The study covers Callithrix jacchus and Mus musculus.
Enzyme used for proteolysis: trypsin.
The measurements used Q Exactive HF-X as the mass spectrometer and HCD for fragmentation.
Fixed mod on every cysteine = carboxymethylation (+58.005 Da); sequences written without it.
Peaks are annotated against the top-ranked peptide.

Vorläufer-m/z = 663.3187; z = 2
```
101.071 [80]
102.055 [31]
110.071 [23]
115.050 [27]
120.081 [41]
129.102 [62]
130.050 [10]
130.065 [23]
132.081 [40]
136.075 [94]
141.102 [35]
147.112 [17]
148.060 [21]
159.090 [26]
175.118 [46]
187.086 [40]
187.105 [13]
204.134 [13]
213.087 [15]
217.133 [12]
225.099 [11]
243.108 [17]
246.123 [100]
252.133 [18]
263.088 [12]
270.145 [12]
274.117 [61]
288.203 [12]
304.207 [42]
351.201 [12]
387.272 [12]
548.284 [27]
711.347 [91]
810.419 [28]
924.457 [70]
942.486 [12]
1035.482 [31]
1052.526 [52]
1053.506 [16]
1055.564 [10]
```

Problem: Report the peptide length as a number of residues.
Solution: It contains 10 residues.

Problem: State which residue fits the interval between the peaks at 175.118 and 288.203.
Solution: gap=113.085; residue=leucine or isoleucine (L/I); residue mass=113.084

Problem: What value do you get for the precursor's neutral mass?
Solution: Mass (neutral) 1324.623 Da, computed as (m/z − 1.00728) × 2.

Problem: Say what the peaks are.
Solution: 175.12 [y(1)], 288.20 [y(2)], 387.27 [y(3)], 548.28 [y(4)], 711.35 [y(5)], 810.42 [y(6)], 924.46 [y(7)], 1052.53 [y(8)], 274.12 [b(2)], 1035.48 [y(8)-NH3], 246.12 [a(2)], 243.11 [internal-QN], 101.07 [immonium Q], 136.08 [immonium Y], 159.09 [immonium W]

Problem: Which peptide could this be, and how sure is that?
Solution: SWQNVYCVLR (very high, 99%)

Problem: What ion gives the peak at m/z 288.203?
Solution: You are looking at y(2) at m/z 288.203, which corresponds to the last 2 residues (LR), charge 1+.

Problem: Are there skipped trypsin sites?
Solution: Zero.

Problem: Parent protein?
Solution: Spectrin beta chain (SPTBN2, A0A8I3WMR6, Callithrix jacchus), residues 2249 to 2258; it is shared, with other genes numbering 1.